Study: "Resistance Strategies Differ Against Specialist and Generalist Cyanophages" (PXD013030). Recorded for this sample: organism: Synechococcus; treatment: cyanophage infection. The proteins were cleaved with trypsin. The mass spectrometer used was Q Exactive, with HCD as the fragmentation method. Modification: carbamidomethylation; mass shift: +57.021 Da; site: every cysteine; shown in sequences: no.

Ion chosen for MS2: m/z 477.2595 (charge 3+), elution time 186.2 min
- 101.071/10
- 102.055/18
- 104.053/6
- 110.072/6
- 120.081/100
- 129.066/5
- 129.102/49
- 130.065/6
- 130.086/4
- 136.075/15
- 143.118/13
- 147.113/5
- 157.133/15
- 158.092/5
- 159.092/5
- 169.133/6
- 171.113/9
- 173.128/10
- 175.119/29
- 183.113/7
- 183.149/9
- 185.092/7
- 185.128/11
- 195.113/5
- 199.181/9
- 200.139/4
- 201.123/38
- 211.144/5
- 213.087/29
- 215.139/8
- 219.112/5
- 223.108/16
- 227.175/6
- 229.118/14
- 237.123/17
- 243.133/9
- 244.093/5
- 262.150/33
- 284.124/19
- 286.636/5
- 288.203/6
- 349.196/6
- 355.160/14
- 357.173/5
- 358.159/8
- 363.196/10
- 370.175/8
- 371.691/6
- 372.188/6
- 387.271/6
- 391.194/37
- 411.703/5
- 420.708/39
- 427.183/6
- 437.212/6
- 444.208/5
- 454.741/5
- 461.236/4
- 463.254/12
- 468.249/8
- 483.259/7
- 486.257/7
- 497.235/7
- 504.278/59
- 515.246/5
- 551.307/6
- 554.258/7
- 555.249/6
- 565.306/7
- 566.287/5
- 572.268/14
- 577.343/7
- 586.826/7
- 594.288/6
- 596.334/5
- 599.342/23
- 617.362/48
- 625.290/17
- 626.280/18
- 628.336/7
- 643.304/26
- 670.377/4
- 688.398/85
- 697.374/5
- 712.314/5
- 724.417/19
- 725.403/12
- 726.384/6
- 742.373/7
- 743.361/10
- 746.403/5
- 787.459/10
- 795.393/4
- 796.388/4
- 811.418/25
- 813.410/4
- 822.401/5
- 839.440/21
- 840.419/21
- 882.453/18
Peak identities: 101.071 -> a1, 102.055 -> Imm-E, 158.092 -> y1-17, 175.119 -> y1, 262.150 -> y2, 391.194 -> y3, 427.183 -> b4-17, 444.208 -> b4, 504.278 -> y4, 554.258 -> b5-18, 572.268 -> b5, 617.362 -> y5, 625.290 -> b6-18, 626.280 -> b6-17, 643.304 -> b6, 688.398 -> y6, 742.373 -> b7, 795.393 -> b8-18, 796.388 -> b8-17, 813.410 -> b8
Top hit: QSLDQAVALLESR, high
Calculated monoisotopic mass: 1428.7573 Da | Cleavages seen: 9 of 12 | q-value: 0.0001 | Residues whose order the peaks leave open: Q1-D4